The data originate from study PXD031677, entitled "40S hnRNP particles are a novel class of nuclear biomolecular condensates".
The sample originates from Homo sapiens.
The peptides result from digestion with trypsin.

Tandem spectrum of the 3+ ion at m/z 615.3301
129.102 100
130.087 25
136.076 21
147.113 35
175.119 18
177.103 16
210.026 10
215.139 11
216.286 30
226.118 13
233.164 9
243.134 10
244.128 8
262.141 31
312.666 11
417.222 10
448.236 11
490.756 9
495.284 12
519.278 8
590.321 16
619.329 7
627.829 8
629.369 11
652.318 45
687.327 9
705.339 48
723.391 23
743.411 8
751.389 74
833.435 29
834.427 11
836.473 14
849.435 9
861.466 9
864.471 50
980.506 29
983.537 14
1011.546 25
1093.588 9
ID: SRGFGFVLFKDAASVDK
Chance of being right: 99%
Other contenders: none in contention
Molecular formula: C85H130N22O24; Theoretical neutral mass: 1842.9628 Da; Error: +3.1 ppm; Backbone bonds with an ion: 10 of 16; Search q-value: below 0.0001; Organism: Homo sapiens
Peak identities: 129.10 = y1-H2O; 130.09 = y1-NH3; 147.11 = y1; 244.13 = y2-H2O; 262.14 = y2; 417.22 = y8^2; 448.24 = b4; 490.76 = y9^2; 519.28 = y5; 590.32 = y6; 619.33 = b11-NH3^2; 627.83 = b11^2; 652.32 = b6; 687.33 = y7-H2O; 705.34 = y7; 723.39 = a7; 751.39 = b7; 833.44 = y8; 836.47 = a8; 849.44 = b16^2; 864.47 = b8; 980.51 = y9; 1011.55 = b9; 1093.59 = y10